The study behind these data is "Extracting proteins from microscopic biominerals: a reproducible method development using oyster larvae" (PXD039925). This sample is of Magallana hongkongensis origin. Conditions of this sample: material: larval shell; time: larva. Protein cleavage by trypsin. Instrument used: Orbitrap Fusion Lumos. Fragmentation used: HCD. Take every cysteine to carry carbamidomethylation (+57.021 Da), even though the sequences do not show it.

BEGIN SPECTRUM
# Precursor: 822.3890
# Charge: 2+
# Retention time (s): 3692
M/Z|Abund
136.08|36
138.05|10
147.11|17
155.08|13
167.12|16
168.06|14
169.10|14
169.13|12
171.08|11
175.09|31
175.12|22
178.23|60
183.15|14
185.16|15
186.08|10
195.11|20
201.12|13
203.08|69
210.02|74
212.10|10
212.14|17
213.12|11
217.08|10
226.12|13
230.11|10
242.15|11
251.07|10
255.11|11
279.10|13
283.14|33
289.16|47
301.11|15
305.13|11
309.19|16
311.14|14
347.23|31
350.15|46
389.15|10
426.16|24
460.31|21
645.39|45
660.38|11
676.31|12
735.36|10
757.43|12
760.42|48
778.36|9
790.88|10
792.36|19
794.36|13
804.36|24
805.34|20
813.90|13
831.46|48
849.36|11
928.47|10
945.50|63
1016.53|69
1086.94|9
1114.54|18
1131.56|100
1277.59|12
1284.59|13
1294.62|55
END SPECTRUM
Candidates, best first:
1. MAFYDANADGQISIK - high
Precursor mass error: -1.6 ppm; Matched intensity: 56%; Neutral mass: 1642.763 Da; Residues the ladder does not order: M1-A2, G10-Q11, S13-I14
Fragment ions:
136.08	imm. Y
147.11	y1
175.09	a2
201.12	IS internal
203.08	b2
242.15	QI internal
279.10	YD internal
283.14	FY-CO internal
301.11	DAN internal
311.14	FY internal
347.23	y3
350.15	b3
426.16	FYD internal
460.31	y4
645.39	y6
760.42	y7
831.46	y8
928.47	y9-NH3
945.50	y9
1016.53	y10
1114.54	y11-NH3
1131.56	y11
1277.59	y12-NH3
1294.62	y12